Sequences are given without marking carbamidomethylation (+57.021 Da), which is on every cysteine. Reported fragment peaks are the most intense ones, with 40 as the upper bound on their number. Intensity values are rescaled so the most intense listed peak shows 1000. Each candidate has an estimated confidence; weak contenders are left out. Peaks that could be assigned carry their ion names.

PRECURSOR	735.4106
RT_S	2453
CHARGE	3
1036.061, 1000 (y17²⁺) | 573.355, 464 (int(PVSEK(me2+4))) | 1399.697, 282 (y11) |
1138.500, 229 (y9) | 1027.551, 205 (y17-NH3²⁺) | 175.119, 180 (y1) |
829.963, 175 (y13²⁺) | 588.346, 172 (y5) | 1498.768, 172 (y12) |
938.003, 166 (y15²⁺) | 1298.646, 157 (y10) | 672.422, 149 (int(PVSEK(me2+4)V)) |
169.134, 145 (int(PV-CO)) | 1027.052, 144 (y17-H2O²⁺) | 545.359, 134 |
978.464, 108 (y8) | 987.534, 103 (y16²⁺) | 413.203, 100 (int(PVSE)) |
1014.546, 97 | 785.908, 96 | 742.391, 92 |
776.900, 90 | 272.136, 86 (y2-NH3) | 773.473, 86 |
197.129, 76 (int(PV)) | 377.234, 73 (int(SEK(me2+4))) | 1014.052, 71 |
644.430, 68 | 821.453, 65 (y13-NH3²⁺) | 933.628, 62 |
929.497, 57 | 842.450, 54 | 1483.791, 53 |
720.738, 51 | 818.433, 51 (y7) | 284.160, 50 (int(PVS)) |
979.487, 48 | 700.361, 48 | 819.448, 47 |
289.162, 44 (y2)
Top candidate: (me2+4)-TPVSEK(me2+4)VTK(me2+4)CCTESLVNR
Chance of being right: 90%
Not ruled out: n/a
Mods: a deuterated dimethyl label on the N-terminus, a deuterated dimethyl label on K6 and a deuterated dimethyl label on K9
Formula: C92H150[2H]12N26O31S2
Calculated monoisotopic mass: 2203.2094 Da
Mass error: +0.3 ppm
Observed mass: 2203.210 Da

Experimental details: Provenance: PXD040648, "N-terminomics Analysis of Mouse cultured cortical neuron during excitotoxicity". Biological source: Mus musculus. Conditions of this sample: strain: C57BL/6; material: primary cortical neurons (embryonic, 7 days in vitro); medium: neurobasal medium with B27; extract: N-terminal peptide enrichment (TAILS); fraction: fraction 2. The protease here was trypsin. Instrument: LTQ Orbitrap (fragmentation by HCD).